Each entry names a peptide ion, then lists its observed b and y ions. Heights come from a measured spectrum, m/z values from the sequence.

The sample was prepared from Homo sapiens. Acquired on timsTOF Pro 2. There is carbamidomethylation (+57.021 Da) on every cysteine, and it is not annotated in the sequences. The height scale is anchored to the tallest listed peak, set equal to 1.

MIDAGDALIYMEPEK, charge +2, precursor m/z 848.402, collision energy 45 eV
[360.159,0.62] b3,
[373.208,0.52] y3,
[633.291,0.70] y5,
[674.281,0.55] b7,
[787.365,0.22] b8,
[796.355,1.00] y6,
[909.439,0.38] y7,
[1093.560,0.42] y9,
[1208.587,0.52] y10,
[1265.608,0.33] y11,
[1336.645,0.23] y12,
[1451.672,0.27] y13,
[1564.756,0.06] y14

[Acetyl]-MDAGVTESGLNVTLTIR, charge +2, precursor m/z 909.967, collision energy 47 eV
[289.085,0.49] b2,
[360.122,1.00] b3,
[389.251,0.84] y3,
[417.144,0.65] b4,
[502.335,0.67] y4,
[516.212,0.67] b5,
[603.382,0.65] y5,
[617.260,0.31] b6,
[702.451,0.25] y6,
[746.303,0.52] b7,
[816.494,0.50] y7,
[833.335,0.46] b8,
[890.356,0.43] b9,
[929.578,0.33] y8,
[986.599,0.52] y9,
[1003.440,0.35] b10,
[1073.631,0.30] y10,
[1117.483,0.36] b11,
[1202.674,0.33] y11,
[1216.551,0.05] b12,
[1303.722,0.23] y12

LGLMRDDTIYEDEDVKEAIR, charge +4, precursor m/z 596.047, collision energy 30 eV
[284.197,0.28] b3,
[358.227,0.44] y6^2+,
[415.740,0.43] y7^2+,
[451.724,0.36] b8^2+,
[488.283,0.36] y4,
[508.266,0.18] b9^2+,
[537.775,0.35] y9^2+,
[602.296,1.00] y10^2+,
[616.378,0.37] y5,
[683.828,0.98] y11^2+,
[715.446,0.39] y6,
[740.370,0.42] y12^2+,
[801.392,0.34] b7,
[830.473,0.41] y7,
[848.407,0.29] y14^2+,
[902.440,0.50] b8,
[959.516,0.51] y8,
[1015.524,0.23] b9,
[1047.488,0.20] b18^2+,
[1074.543,0.45] y9,
[1203.585,0.24] y10

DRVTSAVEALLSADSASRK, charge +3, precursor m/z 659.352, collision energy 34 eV
[390.246,0.59] y3,
[411.209,0.58] y8^2+,
[429.719,0.63] b8^2+,
[461.283,0.46] y4,
[465.238,0.59] b9^2+,
[467.751,0.83] y9^2+,
[521.780,0.61] b10^2+,
[524.293,0.73] y10^2+,
[548.315,0.55] y5,
[559.283,0.40] b5,
[559.812,0.17] y11^2+,
[578.322,0.83] b11^2+,
[621.838,0.68] b12^2+,
[630.321,0.66] b6,
[663.342,0.59] y6,
[729.389,0.23] b7,
[734.379,0.44] y7,
[803.426,0.15] y16^2+,
[821.411,1.00] y8,
[858.432,0.47] b8,
[929.469,0.29] b9,
[934.495,0.54] y9,
[1042.553,0.30] b10,
[1047.579,0.49] y10,
[1242.669,0.81] b12,
[1247.659,0.37] y12,
[1313.706,0.29] b13

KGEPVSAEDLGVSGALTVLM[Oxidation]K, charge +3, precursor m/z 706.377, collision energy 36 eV
[407.232,0.50] y3,
[412.219,0.64] b4,
[506.301,0.38] y4,
[511.287,0.39] b5,
[517.799,0.67] y10^2+,
[542.269,0.29] b11^2+,
[602.852,0.56] y12^2+,
[607.348,0.59] y5,
[635.320,1.00] b13^2+,
[663.830,0.66] b14^2+,
[669.357,0.29] b7,
[720.432,0.57] y6,
[791.470,0.30] y7,
[798.399,0.63] b8,
[848.491,0.26] y8,
[913.426,0.59] b9,
[935.523,0.23] y9,
[1026.510,0.22] b10,
[1083.532,0.27] b11,
[1091.613,0.43] y11,
[1182.600,0.28] b12

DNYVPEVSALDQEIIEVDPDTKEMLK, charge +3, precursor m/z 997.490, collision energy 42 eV
[230.077,0.21] b2,
[391.237,0.35] y3,
[393.140,0.83] b3,
[492.209,0.44] b4,
[520.280,0.18] y4,
[589.262,0.15] b5,
[718.304,0.42] b6,
[749.423,0.25] y6,
[817.373,0.32] b7,
[961.502,0.22] y8,
[1087.548,0.32] y19^2+,
[1137.083,0.34] y20^2+,
[1175.598,0.28] y10,
[1250.130,1.00] y22^2+,
[1299.665,0.20] y23^2+

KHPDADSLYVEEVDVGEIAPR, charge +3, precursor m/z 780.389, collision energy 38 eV
[272.172,0.54] y2,
[343.209,0.70] y3,
[432.714,0.47] b8^2+,
[456.293,0.37] y4,
[514.246,0.30] b9^2+,
[563.780,0.62] b10^2+,
[585.336,0.25] y5,
[607.307,0.45] y11^2+,
[628.301,0.63] b11^2+,
[642.357,1.00] y6,
[692.823,0.53] b12^2+,
[741.425,0.60] y7,
[742.357,0.20] b13^2+,
[751.337,0.29] b7,
[794.914,0.35] y14^2+,
[799.870,0.53] b14^2+,
[849.404,0.17] b15^2+,
[856.452,0.86] y8,
[864.421,0.51] b8,
[877.915,0.59] b16^2+,
[942.437,0.72] b17^2+,
[955.521,0.50] y9,
[998.979,0.38] b18^2+,
[1027.484,0.43] b9,
[1034.497,0.38] b19^2+,
[1084.563,0.24] y10,
[1126.553,0.42] b10,
[1213.606,0.28] y11,
[1255.595,0.27] b11,
[1312.674,0.10] y12,
[1384.638,0.12] b12